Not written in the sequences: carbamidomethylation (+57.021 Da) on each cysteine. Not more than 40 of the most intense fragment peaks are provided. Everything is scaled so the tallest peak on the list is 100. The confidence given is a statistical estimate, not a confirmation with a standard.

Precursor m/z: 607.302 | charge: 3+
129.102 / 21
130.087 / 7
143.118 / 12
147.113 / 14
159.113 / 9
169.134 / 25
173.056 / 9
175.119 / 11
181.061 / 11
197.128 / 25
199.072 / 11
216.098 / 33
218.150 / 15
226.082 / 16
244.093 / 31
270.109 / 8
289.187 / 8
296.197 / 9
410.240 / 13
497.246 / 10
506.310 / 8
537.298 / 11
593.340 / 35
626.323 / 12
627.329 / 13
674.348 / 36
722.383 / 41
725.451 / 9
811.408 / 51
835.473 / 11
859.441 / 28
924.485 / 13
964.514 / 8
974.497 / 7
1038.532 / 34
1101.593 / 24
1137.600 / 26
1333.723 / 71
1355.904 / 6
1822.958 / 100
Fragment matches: y1 at 147.11, y2 at 218.15, y3 at 289.19, y8 at 674.35, y9 at 811.41, y10 at 924.49, y11 at 1038.53, y12 at 1137.60, y14 at 1333.72, b2 at 244.09, y1-H2O at 129.10, y1-NH3 at 130.09, y16-H2O++ at 722.38, b2-H2O at 226.08, a2 at 216.10, PV-CO internal at 169.13, DG internal at 173.06, PV internal at 197.13, PVV internal at 296.20, PVVN internal at 410.24
Assignment: NEDGAPVVNLHGDAAAAAK [0.99]
PTMs: none | Matched intensity: 59% | Backbone bonds with an ion: 10 of 18 | Neutral mass: 1818.884 Da

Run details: organism=Verticillium dahliae JR2. Mycelium grown 72 h in potato dextrose medium; lysate GFP-Trap pull-down, glycine elution, chloroform-methanol precipitation, RapiGest, trypsin digestion, StageTip cleanup; nanoLC on PepMap C18 50 cm column, Q Exactive HF, HCD, label-free quantification. The peptides come from proteins digested with trypsin. Instrument | Q Exactive HF. Peaks come from MaxQuant's processed lists, in which most multiply charged fragments are given as 1+.